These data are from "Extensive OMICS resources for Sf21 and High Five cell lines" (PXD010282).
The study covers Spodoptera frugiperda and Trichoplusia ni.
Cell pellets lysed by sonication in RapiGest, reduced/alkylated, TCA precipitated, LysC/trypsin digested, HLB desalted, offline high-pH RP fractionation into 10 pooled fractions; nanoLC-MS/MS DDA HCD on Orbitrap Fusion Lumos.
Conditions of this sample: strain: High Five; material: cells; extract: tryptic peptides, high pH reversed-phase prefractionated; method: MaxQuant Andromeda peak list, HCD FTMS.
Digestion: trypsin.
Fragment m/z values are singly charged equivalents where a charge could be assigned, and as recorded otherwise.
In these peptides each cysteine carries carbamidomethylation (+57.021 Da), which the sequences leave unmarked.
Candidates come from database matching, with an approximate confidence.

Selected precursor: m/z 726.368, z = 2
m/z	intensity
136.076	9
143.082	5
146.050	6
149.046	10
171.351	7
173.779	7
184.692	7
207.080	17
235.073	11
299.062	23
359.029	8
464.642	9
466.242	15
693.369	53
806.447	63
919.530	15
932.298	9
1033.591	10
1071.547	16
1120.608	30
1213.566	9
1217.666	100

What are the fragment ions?
y(11) 1217.666; y(7) 806.447; y(6) 693.369; y(10) 1120.608; a(2) 207.080; y(8) 919.530; y(4) 466.242; b(2) 235.073; y(9) 1033.591

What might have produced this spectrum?
M[Oxidation]SPSNLLNLSFGR, confident

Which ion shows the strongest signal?
m/z 1217.666 corresponds to y(11), i.e. the last 11 residues (PSNLLNLSFGR), charge 1+.

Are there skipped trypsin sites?
No.

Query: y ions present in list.
y4, y6, y7, y8, y9, y10 and y11.